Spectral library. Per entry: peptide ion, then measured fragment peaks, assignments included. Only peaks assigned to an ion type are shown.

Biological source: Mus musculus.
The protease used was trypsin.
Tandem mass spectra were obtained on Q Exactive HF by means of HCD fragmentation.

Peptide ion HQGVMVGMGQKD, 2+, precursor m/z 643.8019
m/z 244.129 (I=198) "y2-H2O"
m/z 248.114 (I=174) "b2-H2O"
m/z 249.098 (I=781) "b2-NH3"
m/z 262.140 (I=999) "y2"
m/z 266.124 (I=913) "b2"
m/z 323.144 (I=187) "b3"
m/z 394.218 (I=202) "a4"
m/z 422.215 (I=434) "b4"
m/z 447.220 (I=311) "y4"
m/z 553.257 (I=306) "b5"
m/z 635.281 (I=532) "y6"
m/z 652.323 (I=309) "b6"
m/z 709.348 (I=323) "b7"
m/z 1021.479 (I=474) "y10"
m/z 1025.459 (I=208) "b10"
Reliability: 99%